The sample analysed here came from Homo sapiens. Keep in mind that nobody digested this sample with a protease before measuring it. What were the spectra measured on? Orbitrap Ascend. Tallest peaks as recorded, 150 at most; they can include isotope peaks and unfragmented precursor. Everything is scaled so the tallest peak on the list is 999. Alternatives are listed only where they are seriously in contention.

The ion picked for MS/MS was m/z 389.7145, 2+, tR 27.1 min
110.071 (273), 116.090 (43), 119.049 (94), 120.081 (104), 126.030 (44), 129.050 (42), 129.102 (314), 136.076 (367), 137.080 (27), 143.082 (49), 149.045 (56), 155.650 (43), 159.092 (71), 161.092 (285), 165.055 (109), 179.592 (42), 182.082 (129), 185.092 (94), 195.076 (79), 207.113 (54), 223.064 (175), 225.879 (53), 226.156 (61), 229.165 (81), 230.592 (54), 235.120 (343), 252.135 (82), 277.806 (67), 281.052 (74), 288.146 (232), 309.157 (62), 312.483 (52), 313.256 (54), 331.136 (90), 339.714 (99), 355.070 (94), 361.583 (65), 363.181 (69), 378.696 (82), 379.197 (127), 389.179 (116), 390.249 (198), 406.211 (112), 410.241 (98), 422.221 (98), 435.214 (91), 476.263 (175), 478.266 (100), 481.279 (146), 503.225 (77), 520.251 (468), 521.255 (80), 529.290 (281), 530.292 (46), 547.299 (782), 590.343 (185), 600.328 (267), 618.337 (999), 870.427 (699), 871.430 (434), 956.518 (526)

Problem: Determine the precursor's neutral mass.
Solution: Applying (m/z − 1.00728) × 2 yields 777.414 Da.

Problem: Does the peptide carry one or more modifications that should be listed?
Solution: No.

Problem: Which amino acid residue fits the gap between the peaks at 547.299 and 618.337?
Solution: For a gap of 71.038, the match is alanine (A), with residue mass 71.037.

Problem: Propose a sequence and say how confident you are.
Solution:
#1 HPAGLAAAA [secure, 99%]

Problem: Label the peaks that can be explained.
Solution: 110.071 is immonium H; 143.082 is y2-H2O; 161.092 is y2; 235.120 is b2; 288.146 is b3-H2O; 363.181 is b4; 410.241 is PAGLA internal; 476.263 is b5; 481.279 is PAGLAA internal; 529.290 is b6-H2O; 530.292 is b6-H2O 13C; 547.299 is b6; 590.343 is a7; 600.328 is b7-H2O; 618.337 is b7